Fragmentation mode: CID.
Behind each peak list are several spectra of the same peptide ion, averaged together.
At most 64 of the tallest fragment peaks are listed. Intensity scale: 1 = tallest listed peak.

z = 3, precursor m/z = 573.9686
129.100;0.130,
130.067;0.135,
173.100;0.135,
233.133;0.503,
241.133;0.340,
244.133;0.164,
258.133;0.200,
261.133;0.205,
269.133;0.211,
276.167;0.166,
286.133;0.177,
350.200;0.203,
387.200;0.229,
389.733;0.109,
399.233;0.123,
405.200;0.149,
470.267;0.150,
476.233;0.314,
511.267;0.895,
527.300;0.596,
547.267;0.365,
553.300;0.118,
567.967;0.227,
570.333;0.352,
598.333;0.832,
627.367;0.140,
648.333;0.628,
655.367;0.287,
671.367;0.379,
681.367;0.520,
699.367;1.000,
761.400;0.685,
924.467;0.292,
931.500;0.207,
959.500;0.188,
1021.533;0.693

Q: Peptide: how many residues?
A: It contains 16 residues.

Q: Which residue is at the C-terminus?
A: Lysine, symbol K.

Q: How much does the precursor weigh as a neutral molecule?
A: 1718.884 Da [(m/z − 1.00728) × 3].

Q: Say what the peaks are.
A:
  405.200 y3 +EEK
  476.233 y4 +A
  547.267 y5 +A
  648.333 y6 +T
  761.400 y7 +I
  924.467 y8 +Y
  1021.533 y9 +P
  511.267 y9 2+
  399.233 b3 +REI
  470.267 b4 +A
  527.300 b5 +G
  598.333 b6 +A
  699.367 b7 +T
  350.200 b7 2+
  959.500 b9 +PY
  129.100 y1-H2O
  130.067 y2-NH3 2+
  387.200 y3-H2O
  269.133 b2-NH3
  681.367 b7-H2O
  570.333 a6
  931.500 a9
  567.967 prec-H2O 3+
  244.133 int. TAA

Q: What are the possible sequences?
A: REIAGATPYITAAEEK - 0.99